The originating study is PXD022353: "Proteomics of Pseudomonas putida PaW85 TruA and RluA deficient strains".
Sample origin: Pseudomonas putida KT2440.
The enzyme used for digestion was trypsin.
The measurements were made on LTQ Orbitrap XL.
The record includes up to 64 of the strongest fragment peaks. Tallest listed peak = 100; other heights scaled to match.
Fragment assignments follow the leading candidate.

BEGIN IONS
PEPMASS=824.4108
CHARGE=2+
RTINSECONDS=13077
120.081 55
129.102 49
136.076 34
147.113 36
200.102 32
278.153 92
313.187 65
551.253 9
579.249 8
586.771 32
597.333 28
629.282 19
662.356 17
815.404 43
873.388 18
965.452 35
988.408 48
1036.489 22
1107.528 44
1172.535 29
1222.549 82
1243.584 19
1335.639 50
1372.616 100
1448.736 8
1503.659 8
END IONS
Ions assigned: 1222.549 y11, 313.187 b3, 1335.639 y12, 1107.528 y10, 815.404 precursor-H2O²⁺, 965.452 y8, 200.102 b2, 1036.489 y9, 1448.736 y13, 579.249 y5
Peptide: QALLDAAC(+57.02)LLMESGR (confident)
PTMs: carbamidomethylation on C8
Chemical formula: C68H118N20O23S2
Error: -3.0 ppm
Intensity explained: 40%
Bonds covered: 7 of 14
Measured neutral mass: 1646.807 Da
Stretches of unproven order: Q1-A2, C8-L10, M11-R15